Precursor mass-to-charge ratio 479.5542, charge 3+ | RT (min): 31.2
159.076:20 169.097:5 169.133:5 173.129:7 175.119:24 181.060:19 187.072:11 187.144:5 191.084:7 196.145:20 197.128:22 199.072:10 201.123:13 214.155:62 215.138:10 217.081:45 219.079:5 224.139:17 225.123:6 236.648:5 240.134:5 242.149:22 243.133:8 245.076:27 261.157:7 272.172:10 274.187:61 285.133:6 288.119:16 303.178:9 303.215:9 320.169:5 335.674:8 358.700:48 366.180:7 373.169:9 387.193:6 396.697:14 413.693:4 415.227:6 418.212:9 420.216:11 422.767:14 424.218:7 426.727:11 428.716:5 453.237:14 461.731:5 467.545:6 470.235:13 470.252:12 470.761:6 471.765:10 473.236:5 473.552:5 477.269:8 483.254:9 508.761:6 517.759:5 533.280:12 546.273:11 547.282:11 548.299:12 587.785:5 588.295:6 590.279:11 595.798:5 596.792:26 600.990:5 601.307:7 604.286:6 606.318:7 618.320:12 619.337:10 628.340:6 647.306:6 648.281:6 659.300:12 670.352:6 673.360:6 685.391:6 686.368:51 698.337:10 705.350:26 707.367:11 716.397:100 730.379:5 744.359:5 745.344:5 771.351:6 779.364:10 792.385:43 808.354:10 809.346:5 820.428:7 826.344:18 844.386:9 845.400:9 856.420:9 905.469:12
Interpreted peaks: y1 +R 175.119, y2 +K 303.215, y4 +DE 547.282, y5 +A 618.320, y6 +S 705.350, y7 +S 792.385, y7++ 396.697, y8 +L 905.469, y8++ 453.237, y9++ +E 517.759, y10++ +G 546.273, y11++ +T 596.792, b2 +DE 245.076, y3-NH3 415.227, y11-H2O++ 587.785, a2 217.081, p-H2O+++ 473.552, int. ETG 288.119, int. DEK 373.169
Assignment: DETGELSSADEKR
Certainty: almost certain, 99%
Modifications: none | Calculated mass: 1435.6427 Da | Explained intensity: 24% | Cleavages seen: 10 of 12 | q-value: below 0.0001 | Precursor neutral mass: 1435.641 Da | Residues the ladder does not order: D1-E2, D10-E11

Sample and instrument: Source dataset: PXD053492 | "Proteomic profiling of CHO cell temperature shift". Source organism: Cricetulus griseus. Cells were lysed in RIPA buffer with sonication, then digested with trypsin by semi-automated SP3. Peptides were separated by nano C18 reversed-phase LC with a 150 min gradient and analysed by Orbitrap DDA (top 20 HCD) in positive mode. The sample: strain: CHO-K1 (monoclonal antibody producing); material: cells; medium: SFM-II; treatment: 37 °C (no shift). Digest: trypsin. Instrument and fragmentation method: Orbitrap Eclipse, HCD.